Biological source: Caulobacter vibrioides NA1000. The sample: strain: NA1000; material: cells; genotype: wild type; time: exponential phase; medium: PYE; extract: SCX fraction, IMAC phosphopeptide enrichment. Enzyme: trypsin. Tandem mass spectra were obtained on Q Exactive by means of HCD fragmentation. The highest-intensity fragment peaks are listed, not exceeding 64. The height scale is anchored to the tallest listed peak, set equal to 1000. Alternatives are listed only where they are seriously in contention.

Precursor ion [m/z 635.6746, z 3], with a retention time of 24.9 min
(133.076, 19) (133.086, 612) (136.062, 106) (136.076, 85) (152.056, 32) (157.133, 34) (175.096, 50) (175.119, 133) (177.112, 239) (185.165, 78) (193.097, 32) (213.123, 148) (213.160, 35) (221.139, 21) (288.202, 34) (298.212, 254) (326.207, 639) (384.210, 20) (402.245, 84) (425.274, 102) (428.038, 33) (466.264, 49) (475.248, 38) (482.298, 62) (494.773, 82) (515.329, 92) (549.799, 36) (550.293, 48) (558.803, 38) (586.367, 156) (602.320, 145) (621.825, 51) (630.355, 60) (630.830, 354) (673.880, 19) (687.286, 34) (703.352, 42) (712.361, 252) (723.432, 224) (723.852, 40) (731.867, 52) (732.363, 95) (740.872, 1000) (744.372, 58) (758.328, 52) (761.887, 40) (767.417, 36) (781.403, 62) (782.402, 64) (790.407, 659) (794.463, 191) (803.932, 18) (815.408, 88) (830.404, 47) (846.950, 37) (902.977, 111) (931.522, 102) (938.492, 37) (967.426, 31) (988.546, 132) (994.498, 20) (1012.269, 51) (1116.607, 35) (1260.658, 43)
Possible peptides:
1. [Formyl]-IAIVGYGSQGHAHALNLR - probable
Mods: formylation on the N-terminus
Chemical formula: C84H133N27O24
Calculated monoisotopic mass: 1904.0017 Da
Matched intensity: 73%
Source protein: Ketol-acid reductoisomerase (NADP(+)) (ilvC, B8GXW2)
Organism: Caulobacter vibrioides
Precursor neutral mass: 1904.002 Da
Order not fixed by the main ion series: I1-A2
Peak assignments: imm(Y) at 136.076, y(1) at 175.119, IV-CO internal at 185.165, b(2) at 213.123, IV internal at 213.160, y(2) at 288.202, a(3) at 298.212, b(3) at 326.207, y(3) at 402.245, b(4) at 425.274, y(8) 2+ at 466.264, b(5) at 482.298, y(9) 2+ at 494.773, y(4) at 515.329, y(10)-NH3 2+ at 550.293, y(10) 2+ at 558.803, y(5) at 586.367, y(11) 2+ at 602.320, y(12)-H2O 2+ at 621.825, y(12) 2+ at 630.830, y(13)-H2O 2+ at 703.352, y(13) 2+ at 712.361, y(6) at 723.432, y(14)-H2O 2+ at 731.867, y(14)-NH3 2+ at 732.363, y(14) 2+ at 740.872, y(15)-H2O 2+ at 781.403, y(15) 2+ at 790.407, y(7) at 794.463, y(16) 2+ at 846.950, y(8) at 931.522, y(9) at 988.546, y(10) at 1116.607, y(12) at 1260.658